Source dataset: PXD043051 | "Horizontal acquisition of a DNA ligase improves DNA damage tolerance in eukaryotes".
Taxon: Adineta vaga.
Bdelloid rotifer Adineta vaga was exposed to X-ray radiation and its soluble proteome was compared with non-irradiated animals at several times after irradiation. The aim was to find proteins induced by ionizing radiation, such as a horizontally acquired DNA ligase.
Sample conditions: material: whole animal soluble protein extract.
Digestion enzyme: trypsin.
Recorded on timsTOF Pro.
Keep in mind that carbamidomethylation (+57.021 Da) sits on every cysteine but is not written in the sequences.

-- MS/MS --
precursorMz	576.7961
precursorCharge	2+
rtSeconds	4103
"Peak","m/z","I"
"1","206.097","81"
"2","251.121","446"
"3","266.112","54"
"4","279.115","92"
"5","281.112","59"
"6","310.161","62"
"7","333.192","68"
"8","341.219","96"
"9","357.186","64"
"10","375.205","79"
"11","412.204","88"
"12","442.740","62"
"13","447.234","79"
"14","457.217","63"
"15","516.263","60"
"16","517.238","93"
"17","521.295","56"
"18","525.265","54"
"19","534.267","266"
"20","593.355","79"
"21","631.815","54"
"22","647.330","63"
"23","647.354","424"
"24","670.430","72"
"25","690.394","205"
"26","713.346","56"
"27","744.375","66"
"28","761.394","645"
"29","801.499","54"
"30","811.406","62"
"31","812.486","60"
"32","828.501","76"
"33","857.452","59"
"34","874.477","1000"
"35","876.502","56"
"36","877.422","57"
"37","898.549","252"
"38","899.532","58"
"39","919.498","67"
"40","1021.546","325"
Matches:
* MFLNLSNWK [very high]
PTMs: none
Precursor mass error: -1.8 ppm
Matched intensity: 65%
Neutral mass: 1151.578 Da
Residues whose order the peaks leave open: W8-K9
What each peak is:
251.121	a2
279.115	b2
333.192	y2
341.219	internal-LNL
375.205	internal-FLN
447.234	y3
517.238	y4-NH3
534.267	y4
647.354	y5
744.375	y6-NH3
761.394	y6
857.452	y7-NH3
874.477	y7
1021.546	y8